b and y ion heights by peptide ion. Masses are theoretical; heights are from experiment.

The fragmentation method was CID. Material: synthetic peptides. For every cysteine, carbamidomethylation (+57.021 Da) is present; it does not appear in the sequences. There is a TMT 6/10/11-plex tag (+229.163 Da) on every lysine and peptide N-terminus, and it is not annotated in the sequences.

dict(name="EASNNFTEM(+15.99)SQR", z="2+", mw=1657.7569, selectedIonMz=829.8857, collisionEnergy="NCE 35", masses=np.array([303.178,359.213,390.210,430.250,517.282,537.245,631.325,666.288,745.368,767.335,892.436,914.404,993.484,1028.447,1122.526,1142.490,1229.521,1269.562,1300.559,1356.594,1484.652]), heights=np.array([2.7,45.9,8.1,37.8,16.2,27.0,21.6,5.4,37.8,24.3,43.2,13.5,29.7,13.5,100.0,13.5,21.6,10.8,32.4,2.7,13.5]), ion=["y2","b1","y3","b2","b3","y4","b4","y5","b5","y6","b6","y7","b7","y8","b8","y9","y10","b9","y11","b10","b11"])

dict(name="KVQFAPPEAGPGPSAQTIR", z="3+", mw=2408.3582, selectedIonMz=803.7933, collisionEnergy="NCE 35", masses=np.array([294.218,343.752,386.719,389.251,407.781,463.756,481.315,492.267,516.834,517.309,565.360,587.428,588.346,640.833,675.378,678.408,686.497,689.360,713.927,724.878,742.437,772.431,790.964,814.555,819.474,829.453,911.976,926.505,947.035,961.624,983.527,1011.065,1032.661,1054.564,1061.589,1118.130,1129.713,1183.607,1280.659,1355.809,1377.712,1426.846,1448.749,1483.867,1595.818]), heights=np.array([1.0,3.0,2.0,1.0,21.0,6.0,29.0,2.0,51.0,20.0,16.0,3.0,3.0,5.0,1.0,21.0,2.0,100.0,15.0,4.0,21.0,10.0,2.0,3.0,2.0,4.0,1.0,17.0,1.0,11.0,20.0,2.0,64.0,13.0,1.0,4.0,1.0,3.0,15.0,1.0,24.0,2.0,3.0,3.0,1.0]), ion=["b1^2","b2^2","y7^2","y3","b3^2","y9^2","b4^2","y10^2","b5^2","y4","b6^2","b1","y5","y13^2","y6","b8^2","b2","y14^2","b9^2","y15^2","b10^2","y7","b11^2","b3","b12^2","y8","y18^2","y9","b15^2","b4","y10","b16^2","b5","y11","b17^2","b18^2","b6","y12","y13","b8","y14","b9","y15","b10","y16"])

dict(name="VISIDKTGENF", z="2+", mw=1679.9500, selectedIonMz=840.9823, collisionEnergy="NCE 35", masses=np.array([329.239,442.323,529.355,557.865,567.241,608.389,636.900,642.439,701.421,757.466,758.443,924.499,1039.526,1114.724,1152.610,1215.771,1239.642,1352.726,1401.835]), heights=np.array([22.0,18.0,13.0,12.0,2.0,14.0,7.0,6.0,40.0,68.0,100.0,65.0,20.0,3.0,8.0,1.0,28.0,29.0,1.0]), ion=["b1","b2","b3","b6^2","y5","b7^2","b8^2","b4","b9^2","b5","b10^2","y6","y7","b6","y8","b7","y9","y10","b9"])

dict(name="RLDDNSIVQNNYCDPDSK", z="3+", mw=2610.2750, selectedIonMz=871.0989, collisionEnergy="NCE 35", masses=np.array([307.695,338.197,365.208,376.276,386.271,463.308,465.746,499.355,522.288,557.258,571.822,578.335,614.382,635.851,671.301,675.387,692.873,729.409,735.330,749.894,784.864,790.414,831.426,841.406,843.452,884.922,911.441,930.484,941.944,950.445,968.955,1017.481,1043.568,1074.995,1113.508,1118.510,1142.637,1227.551,1270.695,1341.594,1384.738,1469.653,1498.781,1568.721,1661.844,1768.837,1882.880]), heights=np.array([3.0,2.0,6.0,7.0,1.0,25.0,2.0,1.0,3.0,3.0,5.0,4.0,11.0,9.0,6.0,78.0,6.0,15.0,8.0,12.0,6.0,15.0,22.0,7.0,26.0,2.0,8.0,2.0,8.0,12.0,100.0,3.0,6.0,19.0,9.0,6.0,9.0,18.0,5.0,8.0,2.0,5.0,3.0,3.0,2.0,3.0,2.0]), ion=["b3^2","y4^2","b4^2","y1","b1","y2","b6^2","b2","b7^2","y7^2","b8^2","y3","b3","b9^2","y9^2","y4","b10^2","b4","y10^2","b11^2","y11^2","y5","b12^2","y12^2","b5","y13^2","b13^2","b6","y14^2","y6","b14^2","b15^2","b7","b16^2","y7","b17^2","b8","y8","b9","y9","b10","y10","b11","y11","b12","y13","y14"])

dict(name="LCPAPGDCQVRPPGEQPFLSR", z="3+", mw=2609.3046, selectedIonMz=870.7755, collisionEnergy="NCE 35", masses=np.array([343.254,503.285,564.296,600.338,619.356,642.346,671.375,691.881,742.371,747.415,755.910,790.897,825.449,835.925,839.424,876.457,932.456,933.479,940.476,970.476,996.485,1005.994,1030.532,1054.521,1100.507,1118.546,1127.584,1134.536,1175.088,1218.604,1228.565,1327.634]), heights=np.array([6.0,12.0,4.0,1.0,3.0,2.0,13.0,2.0,12.0,9.0,2.0,2.0,2.0,100.0,11.0,1.0,15.0,4.0,33.0,13.0,17.0,3.0,2.0,39.0,2.0,7.0,19.0,27.0,2.0,5.0,12.0,1.0]), ion=["b1","b2","y10^2","b3","y5","y11^2","b4","y12^2","b11^2","y6","y13^2","b12^2","b6","y14^2","b13^2","y7","b15^2","y8","b7","y17^2","b16^2","y18^2","y9","y19^2","b8","b18^2","y10","y20^2","b19^2","b20^2","b9","b10"])

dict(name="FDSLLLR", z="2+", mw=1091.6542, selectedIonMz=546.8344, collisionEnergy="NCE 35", masses=np.array([175.119,288.203,377.239,401.287,492.266,514.371,579.298,601.403,692.382,716.430,805.466,918.550]), heights=np.array([22.0,4.0,10.0,3.0,99.0,5.0,9.0,100.0,40.0,16.0,76.0,42.0]), ion=["y1","y2","b1","y3","b2","y4","b3","y5","b4","y6","b5","b6"])

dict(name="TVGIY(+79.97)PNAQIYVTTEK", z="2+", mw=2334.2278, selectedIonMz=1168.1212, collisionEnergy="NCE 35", masses=np.array([331.218,376.276,430.286,487.308,505.318,600.392,605.848,606.366,707.414,746.914,806.482,843.422,868.429,924.971,940.474,953.482,969.545,1003.016,1054.517,1082.630,1125.554,1210.688,1253.613,1281.725,1366.697,1395.768,1492.821,1529.760,1628.829,1735.851,1830.924,1848.935,1905.956,1959.967]), heights=np.array([4.0,18.0,32.0,31.0,12.0,40.0,3.0,18.0,64.0,3.0,33.0,60.0,3.0,2.0,2.0,2.0,78.0,7.0,11.0,29.0,12.0,16.0,20.0,16.0,30.0,5.0,100.0,20.0,29.0,31.0,2.0,11.0,49.0,8.0]), ion=["b1","y1","b2","b3","y2","b4","y8^2","y3","y4","y11^2","y5","b5","y12^2","y13^2","b6","y14^2","y6","y15^2","b7","y7","b8","y8","b9","y9","b10","y10","y11","b11","b12","y12","b14","y13","y14","b15"])

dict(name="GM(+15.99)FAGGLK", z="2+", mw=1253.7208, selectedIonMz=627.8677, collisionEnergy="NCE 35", masses=np.array([287.192,302.205,337.724,376.276,434.227,489.360,546.381,581.295,603.403,652.333,674.440,709.354,766.376,821.508,879.460,968.544]), heights=np.array([10.0,2.0,2.0,64.0,23.0,21.0,26.0,34.0,100.0,53.0,66.0,10.0,17.0,37.0,33.0,16.0]), ion=["b1","y4^2","y5^2","y1","b2","y2","y3","b3","y4","b4","y5","b5","b6","y6","b7","y7"])